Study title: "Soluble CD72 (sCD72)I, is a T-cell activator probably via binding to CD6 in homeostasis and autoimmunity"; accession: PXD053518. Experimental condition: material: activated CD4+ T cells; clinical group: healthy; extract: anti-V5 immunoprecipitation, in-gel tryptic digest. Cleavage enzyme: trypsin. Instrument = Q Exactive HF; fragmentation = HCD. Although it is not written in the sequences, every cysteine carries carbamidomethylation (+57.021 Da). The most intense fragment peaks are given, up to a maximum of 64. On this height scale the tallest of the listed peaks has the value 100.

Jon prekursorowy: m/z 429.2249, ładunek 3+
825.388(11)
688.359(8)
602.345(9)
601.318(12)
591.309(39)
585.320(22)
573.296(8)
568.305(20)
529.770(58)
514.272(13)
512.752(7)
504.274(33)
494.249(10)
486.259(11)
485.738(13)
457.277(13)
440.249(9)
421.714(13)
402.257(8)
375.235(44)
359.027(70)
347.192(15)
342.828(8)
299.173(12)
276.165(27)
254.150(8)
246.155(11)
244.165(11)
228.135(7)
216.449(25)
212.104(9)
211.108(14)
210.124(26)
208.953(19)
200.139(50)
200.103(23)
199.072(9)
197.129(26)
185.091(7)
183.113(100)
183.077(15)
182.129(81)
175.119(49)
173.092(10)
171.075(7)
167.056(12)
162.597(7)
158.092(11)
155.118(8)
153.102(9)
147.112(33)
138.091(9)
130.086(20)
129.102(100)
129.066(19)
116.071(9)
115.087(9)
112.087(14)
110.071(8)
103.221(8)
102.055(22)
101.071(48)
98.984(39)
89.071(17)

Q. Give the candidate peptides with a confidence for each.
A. QVAQQEAERAR
How sure: 99%

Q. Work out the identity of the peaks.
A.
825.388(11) ?
688.359(8) ?
602.345(9) y5
601.318(12) ?
591.309(39) ?
585.320(22) y5-NH3
573.296(8) ?
568.305(20) ?
529.770(58) y9 2+
514.272(13) y4-NH3
512.752(7) ?
504.274(33) ?
494.249(10) y8 2+
486.259(11) ?
485.738(13) y8-NH3 2+
457.277(13) ?
440.249(9) ?
421.714(13) y7-NH3 2+
402.257(8) y3
375.235(44) ?
359.027(70) ?
347.192(15) ?
342.828(8) ?
299.173(12) b3
276.165(27) ?
254.150(8) ?
246.155(11) y2
244.165(11) ?
228.135(7) b2
216.449(25) ?
212.104(9) ?
211.108(14) b2-NH3
210.124(26) b2-H2O
208.953(19) ?
200.139(50) a2
200.103(23) ?
199.072(9) ?
197.129(26) ?
185.091(7) ?
183.113(100) ?
183.077(15) ?
182.129(81) ?
175.119(49) y1
173.092(10) ?
171.075(7) ?
167.056(12) ?
162.597(7) ?
158.092(11) y1-NH3
155.118(8) ?
153.102(9) ?
147.112(33) ?
138.091(9) ?
130.086(20) ?
129.102(100) ?
129.066(19) ?
116.071(9) ?
115.087(9) ?
112.087(14) immonium R-NH3
110.071(8) ?
103.221(8) ?
102.055(22) immonium E
101.071(48) a1
98.984(39) ?
89.071(17) ?

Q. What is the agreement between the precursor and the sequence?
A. Expected m/z 429.2251; deviation -0.5 ppm.

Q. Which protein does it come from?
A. Prohibitin 1 (PHB1, P35232), residues 187 to 197.

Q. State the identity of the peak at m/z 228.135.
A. The peak at m/z 228.135 is assigned to b2, which represents the first 2 residues (QV), charge 1+.

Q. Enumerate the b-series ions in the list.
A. b2 and b3.